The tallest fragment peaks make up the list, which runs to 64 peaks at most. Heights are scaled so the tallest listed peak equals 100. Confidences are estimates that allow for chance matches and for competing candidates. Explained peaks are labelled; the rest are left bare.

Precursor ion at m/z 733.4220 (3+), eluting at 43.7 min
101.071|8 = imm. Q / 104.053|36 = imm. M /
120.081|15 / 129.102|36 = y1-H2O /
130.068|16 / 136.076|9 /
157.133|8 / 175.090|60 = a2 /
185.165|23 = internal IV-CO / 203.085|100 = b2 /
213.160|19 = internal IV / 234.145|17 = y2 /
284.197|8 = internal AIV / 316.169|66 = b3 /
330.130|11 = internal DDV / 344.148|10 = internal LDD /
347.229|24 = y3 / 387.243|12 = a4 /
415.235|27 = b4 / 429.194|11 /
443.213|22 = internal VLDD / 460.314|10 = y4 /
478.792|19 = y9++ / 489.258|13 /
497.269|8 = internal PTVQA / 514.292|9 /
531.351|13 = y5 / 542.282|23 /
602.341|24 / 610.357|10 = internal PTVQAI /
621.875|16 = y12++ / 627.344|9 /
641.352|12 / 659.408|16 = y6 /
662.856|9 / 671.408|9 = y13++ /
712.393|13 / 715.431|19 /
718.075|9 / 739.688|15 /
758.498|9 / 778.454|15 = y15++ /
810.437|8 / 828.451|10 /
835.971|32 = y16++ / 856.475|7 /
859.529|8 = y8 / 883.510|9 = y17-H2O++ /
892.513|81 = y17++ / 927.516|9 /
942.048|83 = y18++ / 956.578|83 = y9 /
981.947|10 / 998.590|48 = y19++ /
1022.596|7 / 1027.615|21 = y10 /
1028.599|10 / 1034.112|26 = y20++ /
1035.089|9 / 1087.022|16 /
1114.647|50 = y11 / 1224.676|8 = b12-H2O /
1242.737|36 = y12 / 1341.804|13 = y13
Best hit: MAIVLDDVVKSAPTVQAILSK (confident, 99%)
PTMs: none
Elemental formula: C98H172N24O30S
Precursor mass error: +2.3 ppm
Bond coverage: 17 of 20
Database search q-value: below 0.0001
Protein match: Multifunctional fusion protein (secD, B2UL50)
Protein's organism: Akkermansia muciniphila

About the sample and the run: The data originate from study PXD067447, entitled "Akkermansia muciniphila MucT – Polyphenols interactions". Sample organism: Akkermansia muciniphila ATCC BAA-835. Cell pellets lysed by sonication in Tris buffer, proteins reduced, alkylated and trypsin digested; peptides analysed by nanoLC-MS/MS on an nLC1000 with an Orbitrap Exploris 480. Sample conditions: strain: MucT (ATCC BAA-835); material: cells; medium: basal medium; treatment: vehicle control; time: 12 h. Digestion enzyme: trypsin. Acquired on Orbitrap Exploris 480 with HCD.